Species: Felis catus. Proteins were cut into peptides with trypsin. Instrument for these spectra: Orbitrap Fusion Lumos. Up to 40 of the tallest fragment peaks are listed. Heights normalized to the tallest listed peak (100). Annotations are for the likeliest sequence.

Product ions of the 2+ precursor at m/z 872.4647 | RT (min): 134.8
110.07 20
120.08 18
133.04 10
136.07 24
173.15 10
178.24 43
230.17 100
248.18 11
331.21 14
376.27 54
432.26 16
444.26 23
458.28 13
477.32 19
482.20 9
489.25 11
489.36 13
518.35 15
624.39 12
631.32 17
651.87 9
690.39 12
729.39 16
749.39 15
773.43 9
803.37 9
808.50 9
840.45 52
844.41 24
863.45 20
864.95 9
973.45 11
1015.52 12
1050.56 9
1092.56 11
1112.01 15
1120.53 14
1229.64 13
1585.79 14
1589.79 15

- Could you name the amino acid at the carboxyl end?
  That is lysine (K).

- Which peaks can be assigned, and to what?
  y1 376.27
y2 477.32
y3 624.39
y6 1015.52
b2 444.26
b5 729.39
b6 844.41
b7 973.45
b8 1120.53
precursor-H2O^2 863.45
Imm-F 120.08
intact tag 230.17

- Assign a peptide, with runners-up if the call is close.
  [TMT6plex]-VDEGVDEFFTK[TMT6plex], 99%

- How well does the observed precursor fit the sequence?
  The calculated m/z is 872.4639, so the error is +0.9 ppm.

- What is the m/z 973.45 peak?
  m/z: 973.45 | Ion: b7 | Description: the first 7 residues (VDEGVDE), charge 1+

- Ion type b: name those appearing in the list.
  b2, b5, b6, b7 and b8.